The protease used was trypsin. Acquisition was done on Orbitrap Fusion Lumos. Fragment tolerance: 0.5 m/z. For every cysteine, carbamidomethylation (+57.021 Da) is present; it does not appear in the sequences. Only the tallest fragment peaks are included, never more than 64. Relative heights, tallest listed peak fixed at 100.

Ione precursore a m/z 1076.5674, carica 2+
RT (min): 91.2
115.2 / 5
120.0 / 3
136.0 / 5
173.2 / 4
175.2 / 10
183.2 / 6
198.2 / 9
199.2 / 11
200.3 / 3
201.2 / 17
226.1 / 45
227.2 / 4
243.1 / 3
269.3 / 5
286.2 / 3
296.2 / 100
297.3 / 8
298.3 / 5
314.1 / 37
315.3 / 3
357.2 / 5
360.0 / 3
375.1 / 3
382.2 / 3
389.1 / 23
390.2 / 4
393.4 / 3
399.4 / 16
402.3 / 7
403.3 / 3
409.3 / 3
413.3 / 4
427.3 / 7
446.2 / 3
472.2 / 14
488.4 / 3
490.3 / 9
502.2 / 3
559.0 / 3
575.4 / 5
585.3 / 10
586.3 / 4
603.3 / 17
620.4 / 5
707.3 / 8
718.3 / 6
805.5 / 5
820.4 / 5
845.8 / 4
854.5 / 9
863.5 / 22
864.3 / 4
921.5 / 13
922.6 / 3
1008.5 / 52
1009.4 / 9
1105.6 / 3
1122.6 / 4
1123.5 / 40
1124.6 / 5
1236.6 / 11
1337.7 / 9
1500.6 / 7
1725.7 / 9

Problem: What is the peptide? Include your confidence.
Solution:
1) LSIIPEYTLNSTLSW[+31.9898]QVR [probable, 90%]

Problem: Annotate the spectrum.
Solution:
136.0  Imm-Y
173.2  a2
175.2  y1
183.2  b2-H2O
201.2  b2
286.2  a3
296.2  b3-H2O
314.1  b3
399.4  a4
402.3  y3
409.3  b4-H2O
427.3  b4
603.3  y4-NH3
620.4  y4
707.3  y5
820.4  y6
854.5  y14-H2O^2
863.5  y14^2
921.5  y7
922.6  y7 M+1
1008.5  y8
1009.4  y8 M+1
1105.6  y9-NH3
1122.6  y9
1725.7  y14

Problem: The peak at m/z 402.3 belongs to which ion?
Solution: The signal at m/z 402.3 corresponds to y3, namely the last 3 residues (QVR), charge 1+.